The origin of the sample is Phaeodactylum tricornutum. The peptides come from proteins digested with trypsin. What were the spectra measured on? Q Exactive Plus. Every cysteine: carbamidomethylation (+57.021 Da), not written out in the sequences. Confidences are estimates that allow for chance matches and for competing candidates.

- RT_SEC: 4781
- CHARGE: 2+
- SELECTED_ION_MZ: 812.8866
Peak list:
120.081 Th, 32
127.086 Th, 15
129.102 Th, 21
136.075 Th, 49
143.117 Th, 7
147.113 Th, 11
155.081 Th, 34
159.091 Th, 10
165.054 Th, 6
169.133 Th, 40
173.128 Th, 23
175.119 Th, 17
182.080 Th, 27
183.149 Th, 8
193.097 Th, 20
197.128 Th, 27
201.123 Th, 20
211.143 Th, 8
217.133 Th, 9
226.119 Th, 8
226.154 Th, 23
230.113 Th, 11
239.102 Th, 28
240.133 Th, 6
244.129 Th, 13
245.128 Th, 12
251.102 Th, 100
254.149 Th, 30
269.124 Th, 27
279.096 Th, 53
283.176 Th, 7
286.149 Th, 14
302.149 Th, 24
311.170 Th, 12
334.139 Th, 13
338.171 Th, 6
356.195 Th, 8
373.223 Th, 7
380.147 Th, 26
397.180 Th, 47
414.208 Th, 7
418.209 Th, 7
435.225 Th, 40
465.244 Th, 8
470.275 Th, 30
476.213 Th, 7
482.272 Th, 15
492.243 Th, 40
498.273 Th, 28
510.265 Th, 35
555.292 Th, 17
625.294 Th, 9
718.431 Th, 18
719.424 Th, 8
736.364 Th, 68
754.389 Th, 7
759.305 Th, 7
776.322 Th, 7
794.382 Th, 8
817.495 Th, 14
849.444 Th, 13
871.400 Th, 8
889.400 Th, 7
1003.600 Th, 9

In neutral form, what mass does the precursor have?
1623.759 Da, obtained as 2 × (m/z − 1.00728).

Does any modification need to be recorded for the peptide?
Nope.

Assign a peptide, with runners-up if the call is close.
DYTPGNQLPFGPVGY
Confidence: firm, 99%

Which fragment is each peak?
- 120.081: Imm-F
- 127.086: internal PG-CO
- 136.075: Imm-Y
- 155.081: internal PG
- 169.133: internal PV-CO
- 182.080: y(1)
- 183.149: internal LP-CO
- 197.128: internal PV
- 211.143: internal LP
- 217.133: internal PF-CO
- 239.102: y(2)
- 245.128: internal PF
- 251.102: a(2)
- 254.149: internal GPV
- 269.124: internal PGN
- 279.096: b(2)
- 302.149: internal PFG
- 311.170: internal GPVG
- 338.171: y(3)
- 380.147: b(3)
- 397.180: internal PGNQ
- 435.225: y(4)
- 492.243: y(5)
- 498.273: internal PFGPV
- 510.265: internal PGNQL
- 555.292: internal PFGPVG
- 736.364: y(7)
- 776.322: b(7)
- 849.444: y(8)
- 871.400: b(8)-H2O
- 889.400: b(8)

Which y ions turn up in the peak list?
y1, y2, y3, y4, y5, y7 and y8.

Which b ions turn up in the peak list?
b2, b3, b7 and b8.